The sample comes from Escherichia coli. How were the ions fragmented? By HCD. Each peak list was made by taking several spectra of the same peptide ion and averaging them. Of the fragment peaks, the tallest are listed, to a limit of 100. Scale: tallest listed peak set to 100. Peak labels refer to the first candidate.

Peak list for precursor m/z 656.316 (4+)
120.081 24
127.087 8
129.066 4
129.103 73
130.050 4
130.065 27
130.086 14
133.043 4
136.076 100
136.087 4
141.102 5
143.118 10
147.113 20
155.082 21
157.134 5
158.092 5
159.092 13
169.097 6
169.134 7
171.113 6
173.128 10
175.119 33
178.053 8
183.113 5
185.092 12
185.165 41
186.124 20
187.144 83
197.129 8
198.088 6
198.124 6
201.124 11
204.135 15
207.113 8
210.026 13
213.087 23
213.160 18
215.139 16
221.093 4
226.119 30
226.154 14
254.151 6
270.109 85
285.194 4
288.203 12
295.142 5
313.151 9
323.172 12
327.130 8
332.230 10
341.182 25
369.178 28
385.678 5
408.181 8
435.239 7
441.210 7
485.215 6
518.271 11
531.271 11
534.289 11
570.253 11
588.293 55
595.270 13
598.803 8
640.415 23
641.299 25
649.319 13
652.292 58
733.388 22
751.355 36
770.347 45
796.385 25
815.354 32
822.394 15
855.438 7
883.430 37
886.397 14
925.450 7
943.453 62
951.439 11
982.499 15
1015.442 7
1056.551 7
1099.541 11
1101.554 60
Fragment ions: 133.043 [immonium C(cam)], 136.076 [immonium Y], 158.092 [y1-NH3], 159.092 [immonium W], 175.119 [y1], 226.154 [b2], 285.194 [int. VGK], 288.203 [y2], 295.142 [int. PQS-H2O], 313.151 [int. PQS], 323.172 [b3-H2O], 327.130 [int. PDN], 341.182 [b3], 385.678 [b6^2], 408.181 [y6^2], 435.239 [y3], 441.210 [int. PQSQ], 531.271 [y4-CH4SO], 570.253 [int. PQSQE], 588.293 [y5-CH4SO], 595.270 [y4], 641.299 [b5], 652.292 [y5], 751.355 [y6-CH4SO], 770.347 [b6], 815.354 [y6], 822.394 [y7-CH4SO], 855.438 [a7], 883.430 [b7], 886.397 [y7], 951.439 [y8-CH4SO], 982.499 [b8], 1015.442 [y8]
Best candidate: KPDNWEIVGKPQSQEAYGC[+57.0215]M[+15.9949]LR
Conf.: near certain, 99%
Next best: nothing close
Mods: carbamidomethylation on C19 and oxidation on M20
Elemental formula: C113H176N32O36S2
Calculated monoisotopic mass: 2621.2366 Da
Backbone bonds with an ion: 14 of 21
Source protein: Glutamate/aspartate import solute-binding protein (gltI, P37902)
Organism: Escherichia coli